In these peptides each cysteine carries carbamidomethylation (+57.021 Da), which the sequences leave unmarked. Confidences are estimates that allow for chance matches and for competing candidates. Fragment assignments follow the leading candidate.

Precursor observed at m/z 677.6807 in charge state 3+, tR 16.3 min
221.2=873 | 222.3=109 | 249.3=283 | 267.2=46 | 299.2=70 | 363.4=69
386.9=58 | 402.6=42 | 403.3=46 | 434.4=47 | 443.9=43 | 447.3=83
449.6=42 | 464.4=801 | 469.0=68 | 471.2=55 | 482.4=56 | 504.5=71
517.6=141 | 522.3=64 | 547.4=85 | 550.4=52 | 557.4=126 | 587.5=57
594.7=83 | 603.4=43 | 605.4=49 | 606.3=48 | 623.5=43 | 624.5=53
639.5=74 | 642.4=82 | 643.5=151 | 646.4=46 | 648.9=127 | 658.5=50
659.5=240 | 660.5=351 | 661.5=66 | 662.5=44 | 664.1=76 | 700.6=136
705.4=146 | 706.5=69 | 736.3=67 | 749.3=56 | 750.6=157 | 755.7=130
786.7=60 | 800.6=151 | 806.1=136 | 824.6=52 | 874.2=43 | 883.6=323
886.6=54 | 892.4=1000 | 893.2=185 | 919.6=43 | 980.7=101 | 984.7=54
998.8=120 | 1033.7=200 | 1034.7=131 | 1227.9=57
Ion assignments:
y16^2 892.4
a2 221.2
b2 249.3
y9 1033.7
y9^2 517.6
y14^2 806.1
y9 M+1 1034.7
y13^2 755.7
y5 557.4
b9 998.8
y8^2 469.0
b5 522.3
b14^2 786.7
b6-18 605.4
b4-18 403.3
y8-17 919.6
b6 623.5
Putative peptide: TFDGTTLYVPHELPDAVR, secure, 99%
PTMs: none; Molecular formula: C92H139N23O29; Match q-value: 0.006; Observed mass: 2030.020 Da

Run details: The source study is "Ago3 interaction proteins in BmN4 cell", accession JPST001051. In terms of species, the sample is from Bombyx mori. The study looks for proteins that co-immunoprecipitate with the PIWI protein Ago3 in silkworm BmN4 cells, to find a Vasa-like helicase acting in piRNA ping-pong amplification. Lysates prepared with or without 1 mM EDTA were immunoprecipitated with anti-Ago3 antibody and the bound proteins were identified by mass spectrometry. The sample: strain: BmN4; material: cell lysate; extract: anti-Ago3 immunoprecipitate. Digestion protease: trypsin. Mass spectrometer LTQ Orbitrap Velos, fragmentation CID. Fragment tolerance: 0.5 m/z.